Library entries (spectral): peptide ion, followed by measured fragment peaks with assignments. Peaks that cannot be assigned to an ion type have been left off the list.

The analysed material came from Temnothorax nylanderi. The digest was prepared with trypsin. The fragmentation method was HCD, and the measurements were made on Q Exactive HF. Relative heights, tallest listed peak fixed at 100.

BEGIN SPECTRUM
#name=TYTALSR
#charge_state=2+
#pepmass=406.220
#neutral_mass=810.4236
ProductMz  Abund %  ion
86.097  23  imm(L/I)
112.087  3  imm(R-NH3)
136.076  31  imm(Y)
145.097  2  TA-CO internal
158.094  3  y1-NH3
173.092  4  TA internal
175.120  15  y1
237.124  100  a2
245.125  7  y2-NH3
262.152  5  y2
265.119  13  b2
346.689  3  y6-H2O^2
348.161  3  b3-H2O
358.206  3  y3-NH3
375.234  10  y3
446.271  26  y4
529.310  4  y5-H2O
547.321  83  y5
692.368  3  y6-H2O
710.386  5  y6
END SPECTRUM
Conf.: confident, 99%

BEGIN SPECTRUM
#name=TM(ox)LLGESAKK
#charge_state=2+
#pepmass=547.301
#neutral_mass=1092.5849
ProductMz  Abund %  ion
129.102  56  y1-H2O
130.087  11  y1-NH3
147.113  25  y1
185.092  28  b2-CH4SO
231.079  11  b2-H2O
249.091  99  b2
275.206  13  y2
298.176  12  b3-CH4SO
362.175  42  b3
433.274  18  y4
538.784  18  parent-NH3^2
619.340  63  y6
732.432  56  y7
845.510  100  y8
END SPECTRUM
Conf.: confident, 99%

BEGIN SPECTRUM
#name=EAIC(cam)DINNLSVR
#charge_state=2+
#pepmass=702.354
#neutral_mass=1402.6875
ProductMz  Abund %  ion
158.093  4  y1-NH3
173.093  23  a2
175.119  20  y1
183.077  15  b2-H2O
201.088  48  b2
274.121  7  IC(cam) internal
276.065  17  C(cam)D internal
296.160  9  b3-H2O
314.172  5  b3
361.218  16  y3
389.148  14  IC(cam)D internal
474.305  8  y4
537.257  8  y9-NH3^2
545.767  6  y9^2
588.344  12  y5
815.476  27  y7
930.503  65  y8
1073.500  8  y9-NH3
1090.533  100  y9
END SPECTRUM
Conf.: confident, 99%

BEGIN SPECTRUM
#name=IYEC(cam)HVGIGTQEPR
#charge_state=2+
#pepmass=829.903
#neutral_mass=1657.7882
ProductMz  Abund %  ion
249.160  19  a2
255.145  7  y2-NH3
272.172  41  y2
277.155  10  b2
298.099  10  C(cam)H internal
547.291  9  y10^2
566.229  8  b4
627.308  13  y11^2
675.291  27  a5
687.345  35  y6
703.291  21  b5
773.355  13  y13^2
800.433  12  y7
802.347  9  b6
857.449  100  y8
859.385  10  b7
956.514  47  y9
972.474  7  b8
1093.576  23  y10
1253.618  13  y11
1382.641  13  y12
END SPECTRUM
Conf.: confident, 99%

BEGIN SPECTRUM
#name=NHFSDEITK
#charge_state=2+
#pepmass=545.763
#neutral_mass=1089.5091
ProductMz  Abund %  ion
129.102  66  y1-H2O
130.086  35  y1-NH3
147.113  63  y1
224.114  12  a2
230.149  19  y2-H2O
235.083  79  b2-NH3
248.161  62  y2
252.109  100  b2
361.243  14  y3
399.180  21  b3
479.179  21  FSDE internal
488.738  16  y8^2
490.288  13  y4
537.252  13  parent-NH3^2
601.240  17  b5
692.345  30  y6
713.255  18  b6-NH3
730.279  37  b6
839.413  53  y7
END SPECTRUM
Conf.: confident, 99%

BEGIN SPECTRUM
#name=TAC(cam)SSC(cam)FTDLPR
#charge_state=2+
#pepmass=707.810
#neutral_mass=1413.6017
ProductMz  Abund %  ion
158.091  9  y1-NH3
173.092  34  b2
175.119  19  y1
220.075  15  C(cam)S-CO internal
232.075  13  AC(cam) internal
248.070  17  C(cam)S internal
255.146  11  y2-NH3
272.171  43  y2
333.124  14  b3
385.256  51  y3
500.283  15  y4
601.332  38  y5
748.401  49  y6
908.433  31  y7
995.462  78  y8
1082.492  100  y9
1242.513  38  y10
END SPECTRUM
Conf.: confident, 99%